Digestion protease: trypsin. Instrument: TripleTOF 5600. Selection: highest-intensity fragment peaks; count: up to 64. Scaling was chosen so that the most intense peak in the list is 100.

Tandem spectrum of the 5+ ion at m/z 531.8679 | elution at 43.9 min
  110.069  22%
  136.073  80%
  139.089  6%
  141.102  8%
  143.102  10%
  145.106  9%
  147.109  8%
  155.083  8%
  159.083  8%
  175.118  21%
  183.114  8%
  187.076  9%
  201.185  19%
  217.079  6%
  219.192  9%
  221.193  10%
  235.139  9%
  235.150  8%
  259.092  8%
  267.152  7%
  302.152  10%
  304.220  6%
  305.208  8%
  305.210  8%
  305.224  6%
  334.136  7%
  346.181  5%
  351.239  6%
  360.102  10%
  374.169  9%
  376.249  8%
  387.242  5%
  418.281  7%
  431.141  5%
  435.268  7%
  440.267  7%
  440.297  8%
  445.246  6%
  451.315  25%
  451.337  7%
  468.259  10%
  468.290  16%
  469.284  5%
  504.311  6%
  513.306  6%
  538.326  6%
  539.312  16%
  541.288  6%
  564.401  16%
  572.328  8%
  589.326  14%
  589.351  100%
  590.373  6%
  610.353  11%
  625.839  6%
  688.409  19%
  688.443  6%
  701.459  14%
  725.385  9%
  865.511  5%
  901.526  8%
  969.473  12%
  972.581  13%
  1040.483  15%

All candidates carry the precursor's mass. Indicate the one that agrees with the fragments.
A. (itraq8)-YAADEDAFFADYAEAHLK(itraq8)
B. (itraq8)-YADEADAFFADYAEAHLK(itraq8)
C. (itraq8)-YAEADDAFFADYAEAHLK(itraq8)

Selected: A, (itraq8)-YAADEDAFFADYAEAHLK(itraq8). Ion types: b and y; matched: 11 for A, 9 for B and 9 for C.

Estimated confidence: near certain
Labelled peaks: y1 = 451.315; immonium H = 110.069; y2 = 564.401; b2 = 539.312; b7 = 1040.483; y3 = 701.459; y6 = 972.581; b3 = 610.353; internal DED = 360.102; b4 = 725.385; intact tag = 305.210; y5 = 901.526; internal DAF = 334.136; y8(2+) = 625.839; y3(2+) = 351.239; internal ADED = 431.141